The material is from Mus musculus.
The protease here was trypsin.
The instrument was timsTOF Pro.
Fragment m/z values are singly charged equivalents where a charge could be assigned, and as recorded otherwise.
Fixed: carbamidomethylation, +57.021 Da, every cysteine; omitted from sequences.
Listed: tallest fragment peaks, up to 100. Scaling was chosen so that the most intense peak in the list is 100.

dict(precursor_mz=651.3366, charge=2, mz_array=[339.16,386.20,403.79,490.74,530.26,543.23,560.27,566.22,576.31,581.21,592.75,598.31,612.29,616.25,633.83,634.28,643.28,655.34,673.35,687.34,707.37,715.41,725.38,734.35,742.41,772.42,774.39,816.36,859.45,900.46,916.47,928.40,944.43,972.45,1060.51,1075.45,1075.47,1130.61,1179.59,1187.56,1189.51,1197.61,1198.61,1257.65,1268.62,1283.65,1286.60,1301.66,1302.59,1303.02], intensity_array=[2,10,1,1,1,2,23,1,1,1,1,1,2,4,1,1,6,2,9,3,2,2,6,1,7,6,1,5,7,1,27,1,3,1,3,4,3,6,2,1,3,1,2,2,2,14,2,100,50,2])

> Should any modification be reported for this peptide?
Yes, record hydroxyisobutyrylation on K3.

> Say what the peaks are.
mz,ion
560.27,y5
673.35,y6
772.42,y7
859.45,y8
916.47,y9
1130.61,y10
386.20,b3
530.26,b5
742.41,b7
655.34,y6-H2O
612.29,b6-NH3
725.38,b7-NH3
1301.66,prec

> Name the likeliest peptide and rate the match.
NGK[hydroxyisobutyryl]GSVLPNSDK, good, 90%

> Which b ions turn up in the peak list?
b3, b5 and b7.

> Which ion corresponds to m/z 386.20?
The ion at m/z 386.20 is b3, corresponding to the first 3 residues (NGK), charge 1+.

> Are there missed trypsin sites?
There are none.

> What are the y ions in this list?
y5, y6, y7, y8, y9 and y10.